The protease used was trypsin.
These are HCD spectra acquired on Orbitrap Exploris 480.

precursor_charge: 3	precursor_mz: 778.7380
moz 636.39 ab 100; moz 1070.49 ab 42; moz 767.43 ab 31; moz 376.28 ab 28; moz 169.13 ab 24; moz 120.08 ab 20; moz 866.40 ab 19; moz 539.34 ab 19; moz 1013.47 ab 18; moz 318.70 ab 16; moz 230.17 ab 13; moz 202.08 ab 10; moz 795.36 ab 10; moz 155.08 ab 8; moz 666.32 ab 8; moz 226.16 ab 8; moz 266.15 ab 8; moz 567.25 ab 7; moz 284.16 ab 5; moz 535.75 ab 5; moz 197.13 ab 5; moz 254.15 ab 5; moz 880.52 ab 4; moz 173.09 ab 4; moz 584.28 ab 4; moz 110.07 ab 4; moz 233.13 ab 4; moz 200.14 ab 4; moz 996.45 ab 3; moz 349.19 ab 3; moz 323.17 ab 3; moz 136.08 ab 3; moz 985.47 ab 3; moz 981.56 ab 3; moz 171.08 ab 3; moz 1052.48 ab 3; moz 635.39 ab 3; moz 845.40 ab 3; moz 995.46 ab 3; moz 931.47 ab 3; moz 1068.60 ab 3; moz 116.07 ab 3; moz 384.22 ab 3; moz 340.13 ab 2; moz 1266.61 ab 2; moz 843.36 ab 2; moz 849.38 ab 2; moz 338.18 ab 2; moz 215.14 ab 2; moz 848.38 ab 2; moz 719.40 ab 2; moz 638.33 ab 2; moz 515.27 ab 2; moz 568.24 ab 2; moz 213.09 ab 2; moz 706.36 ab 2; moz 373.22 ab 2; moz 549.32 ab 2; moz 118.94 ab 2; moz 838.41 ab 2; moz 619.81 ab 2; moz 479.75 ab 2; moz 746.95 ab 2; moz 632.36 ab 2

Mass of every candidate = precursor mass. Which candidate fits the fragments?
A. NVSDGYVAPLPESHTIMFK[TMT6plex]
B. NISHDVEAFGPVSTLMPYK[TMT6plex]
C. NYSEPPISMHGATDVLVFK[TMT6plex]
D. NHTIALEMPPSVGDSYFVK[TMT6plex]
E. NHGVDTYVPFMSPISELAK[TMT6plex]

B: NISHDVEAFGPVSTLMPYK[TMT6plex]. Matched b and y ions per candidate: 1 for A, 18 for B, 2 for C, 1 for D and 1 for E.

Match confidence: 0.99
What each peak is:
H immonium: 110.07
F immonium: 120.08
Y immonium: 136.08
int(GP): 155.08
int(PV-CO): 169.13
int(PV): 197.13
a2: 200.14
int(TL): 215.14
intact tag: 230.17
int(GPV): 254.15
int(PVS-H2O): 266.15
int(PVS): 284.16
y3 2+: 318.70
int(ISH): 338.18
int(SHD): 340.13
y1: 376.28
y4 2+: 384.22
b10 2+: 535.75
y2: 539.34
b5: 567.25
b11 2+: 584.28
y3: 636.39
a6: 638.33
b6: 666.32
y4: 767.43
b7: 795.36
a8: 838.41
b8-H2O: 848.38
b8-H2O M+1: 849.38
b8: 866.40
y5: 880.52
y6: 981.56
a9: 985.47
b9-H2O: 995.46
b9: 1013.47
b10-H2O: 1052.48
y7: 1068.60
b10: 1070.49
b12: 1266.61